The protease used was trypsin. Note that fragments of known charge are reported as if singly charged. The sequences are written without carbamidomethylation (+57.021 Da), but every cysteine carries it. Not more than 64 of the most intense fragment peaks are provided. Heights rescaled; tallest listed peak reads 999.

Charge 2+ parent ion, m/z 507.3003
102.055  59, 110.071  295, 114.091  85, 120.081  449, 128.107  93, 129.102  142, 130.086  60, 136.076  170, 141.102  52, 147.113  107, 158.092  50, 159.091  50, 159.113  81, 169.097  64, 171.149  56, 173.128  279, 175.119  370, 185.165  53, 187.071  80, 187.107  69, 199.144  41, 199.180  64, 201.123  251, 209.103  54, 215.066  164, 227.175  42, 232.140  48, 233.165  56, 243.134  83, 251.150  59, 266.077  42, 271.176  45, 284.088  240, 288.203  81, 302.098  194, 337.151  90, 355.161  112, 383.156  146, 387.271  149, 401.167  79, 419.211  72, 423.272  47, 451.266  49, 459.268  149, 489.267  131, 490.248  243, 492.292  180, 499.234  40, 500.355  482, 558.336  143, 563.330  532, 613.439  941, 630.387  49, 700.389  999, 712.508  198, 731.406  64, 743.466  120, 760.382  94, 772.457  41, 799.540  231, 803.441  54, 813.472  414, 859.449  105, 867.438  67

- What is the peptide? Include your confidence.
  SLLHAFIGR
Match probability: 99%
Other contenders: none in contention

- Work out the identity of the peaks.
  - 175.12: y1
- 232.14: y2
- 492.29: y4
- 563.33: y5
- 700.39: y6
- 813.47: y7
- 201.12: b2
- 451.27: b4
- 158.09: y1-17
- 173.13: a2
- 423.27: a4
- 110.07: imm(H)
- 120.08: imm(F)

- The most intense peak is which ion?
  m/z 700.389 is y6: the last 6 residues (HAFIGR), charge 1+.